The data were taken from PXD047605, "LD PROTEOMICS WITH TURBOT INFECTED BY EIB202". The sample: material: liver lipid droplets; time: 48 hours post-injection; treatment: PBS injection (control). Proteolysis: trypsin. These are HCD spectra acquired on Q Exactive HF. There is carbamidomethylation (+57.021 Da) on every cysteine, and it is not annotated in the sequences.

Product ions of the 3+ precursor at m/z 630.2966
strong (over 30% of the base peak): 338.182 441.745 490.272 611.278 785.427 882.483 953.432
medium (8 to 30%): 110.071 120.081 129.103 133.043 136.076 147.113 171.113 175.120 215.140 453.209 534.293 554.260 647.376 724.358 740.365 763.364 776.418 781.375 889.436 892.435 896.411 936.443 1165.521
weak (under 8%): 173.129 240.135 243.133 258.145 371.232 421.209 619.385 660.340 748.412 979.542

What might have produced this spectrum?
KEYLLECGN[Deamidated]GLGTDYR, 0.99

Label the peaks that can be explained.
133.043  C(cam) immonium
136.076  Y immonium
171.113  int GL
175.120  y1+
215.140  int LE-CO
240.135  b2-H2O+
243.133  int LE
258.145  b2+
338.182  y2+
421.209  b3+
453.209  y3+
534.293  b4+
554.260  y4+
611.278  y5+
619.385  a5+
647.376  b5+
724.358  y6+
776.418  b6+
896.411  y8+
936.443  b7+
953.432  y9+
1165.521  b10+

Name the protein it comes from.
Plasminogen (plg, A0A8D3DK44), residues 97 to 112 (other genes whose proteins hold it: 1).